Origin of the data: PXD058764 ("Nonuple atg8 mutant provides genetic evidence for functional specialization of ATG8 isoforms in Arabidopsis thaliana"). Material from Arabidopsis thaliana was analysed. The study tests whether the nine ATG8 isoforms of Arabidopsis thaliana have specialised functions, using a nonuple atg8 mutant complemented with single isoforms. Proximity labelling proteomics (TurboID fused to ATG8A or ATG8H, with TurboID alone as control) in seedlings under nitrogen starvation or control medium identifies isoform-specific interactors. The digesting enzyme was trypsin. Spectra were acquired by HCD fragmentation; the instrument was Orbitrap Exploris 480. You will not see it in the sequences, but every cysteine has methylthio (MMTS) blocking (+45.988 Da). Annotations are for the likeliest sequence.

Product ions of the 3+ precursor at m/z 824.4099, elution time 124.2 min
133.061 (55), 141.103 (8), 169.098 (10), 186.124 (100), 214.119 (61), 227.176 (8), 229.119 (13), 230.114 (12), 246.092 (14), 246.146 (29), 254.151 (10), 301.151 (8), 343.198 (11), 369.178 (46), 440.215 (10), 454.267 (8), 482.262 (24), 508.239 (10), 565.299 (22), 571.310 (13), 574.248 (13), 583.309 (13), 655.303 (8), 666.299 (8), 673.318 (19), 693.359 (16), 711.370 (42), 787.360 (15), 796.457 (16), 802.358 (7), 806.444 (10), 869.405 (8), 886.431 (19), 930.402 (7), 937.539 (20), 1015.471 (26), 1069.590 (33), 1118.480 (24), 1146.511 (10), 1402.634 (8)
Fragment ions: 133.061: y1 +N | 246.146: y2 +L | 1069.590: y10 | 214.119: b2 +NV | 301.151: b3 +S | 574.248: b6 +TGD | 673.318: b7 +V | 787.360: b8 +N | 886.431: b9 +V | 1015.471: b10 +E | 1146.511: b11 +M | 1402.634: b14 +NAA | 229.119: y2-NH3 | 571.310: y5-NH3 | 655.303: b7-H2O | 869.405: b9-NH3 | 186.124: a2 | 141.103: internal AP-CO | 169.098: internal AP | 227.176: internal LL | 230.114: internal TQ | 246.092: internal MN | 254.151: internal PGV | 343.198: internal LTQ | 369.178: internal PGVD | 482.262: internal PGVDL | 583.309: internal PGVDLT
Ranked matches:
1. NVSTGDVNVEMNAAPGVDLTQLLN - 0.90
PTMs: none
Formula: C103H171N29O39S
Theoretical neutral mass: 2470.2010 Da
Error: +2.8 ppm
Share of listed intensity explained: 75%
Bonds covered: 11 of 23
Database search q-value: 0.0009
Source protein: Keratin, type I cytoskeletal 10 (KRT10, P13645)
Location: 296-319
Organism: Homo sapiens
Neutral mass: 2470.208 Da
Peptide ends: one end was not made by the enzyme
Stretches of unproven order: N1-V2, T4-D6, N12-A14, P15-L22